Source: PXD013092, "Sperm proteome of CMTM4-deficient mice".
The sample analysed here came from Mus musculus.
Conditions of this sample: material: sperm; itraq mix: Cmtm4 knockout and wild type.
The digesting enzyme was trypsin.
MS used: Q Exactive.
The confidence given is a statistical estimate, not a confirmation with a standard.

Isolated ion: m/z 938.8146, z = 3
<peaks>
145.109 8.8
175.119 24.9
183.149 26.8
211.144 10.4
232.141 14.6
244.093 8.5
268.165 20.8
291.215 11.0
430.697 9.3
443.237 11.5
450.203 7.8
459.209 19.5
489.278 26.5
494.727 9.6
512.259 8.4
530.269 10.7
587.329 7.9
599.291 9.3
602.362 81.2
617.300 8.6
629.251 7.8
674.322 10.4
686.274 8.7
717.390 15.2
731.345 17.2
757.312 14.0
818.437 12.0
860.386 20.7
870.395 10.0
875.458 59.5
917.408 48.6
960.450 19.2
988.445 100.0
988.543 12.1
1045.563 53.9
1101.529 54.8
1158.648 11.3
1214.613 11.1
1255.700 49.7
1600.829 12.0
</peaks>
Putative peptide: [+144.1021]-SPGGSSGGEGALIGSGGSPLGLGTDIGGSIR
Estimated confidence: 99%
PTMs: an iTRAQ 4-plex tag on the N-terminus
Molecular formula: C114[13C]3H196N35[15N]O44
Matched intensity: 88%
Bond coverage: 21 of 30
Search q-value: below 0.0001
Protein's organism: Mus musculus
Measured neutral mass: 2813.422 Da
Residues whose order the peaks leave open: P2-G4, G14-S18, G27-I30
Peak labels: 175.119 y1; 489.278 y5; 602.362 y6; 717.390 y7; 818.437 y8; 875.458 y9; 988.543 y10; 1045.563 y11; 1158.648 y12; 1255.700 y13; 1600.829 y18; 232.141 b1; 443.237 b4; 530.269 b5; 617.300 b6; 674.322 b7; 731.345 b8; 860.386 b9; 917.408 b10; 988.445 b11; 1101.529 b12; 1214.613 b13; 512.259 b5-H2O; 599.291 b6-H2O; 960.450 a11; 183.149 internal PL-CO; 211.144 internal PL; 244.093 internal GGE; 268.165 internal PLG; 145.109 tag ion